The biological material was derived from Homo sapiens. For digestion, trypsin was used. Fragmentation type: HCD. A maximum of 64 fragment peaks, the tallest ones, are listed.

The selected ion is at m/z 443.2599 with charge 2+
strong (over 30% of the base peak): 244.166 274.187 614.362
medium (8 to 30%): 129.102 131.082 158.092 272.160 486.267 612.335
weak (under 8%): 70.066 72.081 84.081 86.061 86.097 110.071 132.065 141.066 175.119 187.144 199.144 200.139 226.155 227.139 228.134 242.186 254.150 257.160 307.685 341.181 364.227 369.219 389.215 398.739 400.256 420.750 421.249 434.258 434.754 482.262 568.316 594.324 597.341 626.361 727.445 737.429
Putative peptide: (cam)-TIKPDVR
Posterior probability: 0.80
Neutral mass: 884.505 Da
What each peak is: 175.119 y1, 274.187 y2, 389.215 y3, 486.267 y4, 614.362 y5, 307.685 y5^2, 727.445 y6, 364.227 y6^2, 272.160 b2, 400.256 b3, 612.335 b5, 158.092 y1-17, 257.160 y2-17, 597.341 y5-17, 254.150 b2-18, 594.324 b5-18, 131.082 a1, 244.166 a2, 434.258 precursor-18^2, 226.155 int. KP, 242.186 int. IK, 341.181 int. KPD, 70.066 imm(P), 72.081 imm(V), 84.081 imm(K-17), 86.097 imm(L/I)